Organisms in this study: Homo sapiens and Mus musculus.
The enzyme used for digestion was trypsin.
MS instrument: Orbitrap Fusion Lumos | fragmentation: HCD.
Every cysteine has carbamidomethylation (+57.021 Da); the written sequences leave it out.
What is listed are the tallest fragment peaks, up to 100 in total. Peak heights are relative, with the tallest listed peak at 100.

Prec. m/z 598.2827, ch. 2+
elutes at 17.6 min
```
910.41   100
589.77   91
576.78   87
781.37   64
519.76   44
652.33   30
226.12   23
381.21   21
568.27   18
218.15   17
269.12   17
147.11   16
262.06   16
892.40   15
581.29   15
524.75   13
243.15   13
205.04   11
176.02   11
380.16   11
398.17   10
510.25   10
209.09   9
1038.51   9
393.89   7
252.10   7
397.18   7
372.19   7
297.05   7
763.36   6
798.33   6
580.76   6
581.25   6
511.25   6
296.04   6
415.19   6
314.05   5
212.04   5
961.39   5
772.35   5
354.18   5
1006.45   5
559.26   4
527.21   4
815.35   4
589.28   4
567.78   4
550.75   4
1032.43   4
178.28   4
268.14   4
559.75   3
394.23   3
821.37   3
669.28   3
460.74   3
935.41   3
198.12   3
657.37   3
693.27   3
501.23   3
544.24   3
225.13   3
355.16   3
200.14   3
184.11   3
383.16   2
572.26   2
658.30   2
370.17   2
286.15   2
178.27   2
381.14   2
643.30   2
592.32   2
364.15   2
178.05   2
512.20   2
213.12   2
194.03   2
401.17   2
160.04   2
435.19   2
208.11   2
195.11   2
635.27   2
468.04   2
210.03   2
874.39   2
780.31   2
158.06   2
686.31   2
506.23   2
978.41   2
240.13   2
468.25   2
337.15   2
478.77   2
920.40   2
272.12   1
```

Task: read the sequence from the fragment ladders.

The 2+ precursor at m/z 598.2827 corresponds to a neutral mass of 1194.551 Da.

y series read C-terminus first; origin at water plus a proton (19.018):
y1 147.11: +128.09 = K
y2 218.15: +71.04 = A
y3 381.21: +163.06 = Y
y4 510.25: +129.04 = E
y5 581.29: +71.04 = A
y6 652.33: +71.04 = A
y7 781.37: +129.04 = E
y8 910.41: +129.04 = E
y9 1038.51: +128.10 = K
How far from the last y ion to MH+? 157.05 = N with the terminal +43.01

In the b series, reading runs from the N-terminus and begins at a proton (1.007):
b1 158.06: +157.05 = N with the terminal +43.01
b2 286.15: +128.09 = K
b3 415.19: +129.04 = E
b4 544.24: +129.05 = E
b6 686.31: +142.07 = maybe A + A
b7 815.35: +129.04 = E
b8 978.41: +163.06 = Y
Remainder from the last b ion to MH+ minus water: 199.14 = perhaps A + K (order unknown)

The spectrum matches [+43.0058]-NKEEAAEYAK, whose calculated mass is 1194.552 Da.

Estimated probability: 85%
Ion assignments:
y1: 147.11
y2: 218.15
y3: 381.21
y4: 510.25
y5: 581.29
y6: 652.33
y7: 781.37
y8: 910.41
y9: 1038.51
y9^2+: 519.76
b1: 158.06
b2: 286.15
b3: 415.19
b4: 544.24
b6: 686.31
b7: 815.35
b8: 978.41
y2-H2O: 200.14
y7-H2O: 763.36
y8-H2O: 892.40
y9-NH3^2+: 511.25
b2-H2O: 268.14
b2-NH3: 269.12
b3-H2O: 397.18
b3-NH3: 398.17
b4-NH3: 527.21
b6-NH3: 669.28
b7-NH3: 798.33
b8-NH3: 961.39
b9-NH3: 1032.43
prec-H2O^2+: 589.28
prec-NH3^2+: 589.77
int(EAA): 272.12
int(AEY): 364.15
int(EEAA): 401.17
int(AAEY): 435.19